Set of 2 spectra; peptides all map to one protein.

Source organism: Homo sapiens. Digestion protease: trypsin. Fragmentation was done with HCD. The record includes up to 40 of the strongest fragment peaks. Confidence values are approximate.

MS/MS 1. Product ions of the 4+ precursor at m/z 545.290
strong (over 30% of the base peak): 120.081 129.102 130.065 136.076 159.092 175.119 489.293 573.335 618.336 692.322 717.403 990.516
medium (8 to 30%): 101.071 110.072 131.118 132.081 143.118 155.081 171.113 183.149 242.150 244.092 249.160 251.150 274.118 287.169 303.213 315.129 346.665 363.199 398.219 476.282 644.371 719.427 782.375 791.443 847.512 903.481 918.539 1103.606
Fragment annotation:
m/z 175.119: y1 +R
m/z 303.213: y2 +K
m/z 489.293: y3 +W
m/z 618.336: y4 +E
m/z 717.403: y5 +V
m/z 903.481: y6 +W
m/z 990.516: y7 +S
m/z 1103.606: y8 +L
m/z 242.150: b2 +IQ
m/z 782.375: b7-NH3
m/z 244.092: int. QD
m/z 274.118: int. SW
m/z 315.129: int. QDA
m/z 101.071: Q immonium
m/z 136.076: Y immonium
m/z 159.092: W immonium
Sequence: IQDAQDKLYLSWVEWKR (prob. 99%)

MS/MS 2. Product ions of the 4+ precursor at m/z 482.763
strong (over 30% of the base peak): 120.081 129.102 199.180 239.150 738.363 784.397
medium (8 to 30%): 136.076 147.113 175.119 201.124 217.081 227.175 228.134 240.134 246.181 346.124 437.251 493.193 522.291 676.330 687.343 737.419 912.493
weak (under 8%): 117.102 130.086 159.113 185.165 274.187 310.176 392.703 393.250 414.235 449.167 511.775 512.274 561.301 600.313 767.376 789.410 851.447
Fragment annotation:
m/z 175.119: y1 +R
m/z 274.187: y2 +V
m/z 437.251: y3 +Y
m/z 600.313: y4 +Y
m/z 687.343: y5 +S
m/z 784.397: y6 +P
m/z 392.703: y6²⁺
m/z 912.493: y7 +K
m/z 414.235: b4
m/z 561.301: b5 +F
m/z 676.330: b6 +D
m/z 789.410: b7 +L
m/z 767.376: y6-NH3
m/z 511.775: y8-H2O²⁺
m/z 228.134: int. VQ
m/z 449.167: int. EGFD
m/z 120.081: F immonium
m/z 136.076: Y immonium
m/z 512.274: y8-H2O²⁺ iso1
Sequence: KVEGFDLVQKPSYYVR (prob. 99%)

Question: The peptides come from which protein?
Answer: Perilipin-2 (PLIN2, Q99541).

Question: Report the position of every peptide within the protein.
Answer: KVEGFDLVQKPSYYVR (204-219), IQDAQDKLYLSWVEWKR (274-290).

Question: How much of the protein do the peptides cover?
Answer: Together they cover 33 out of 437 residues (8%).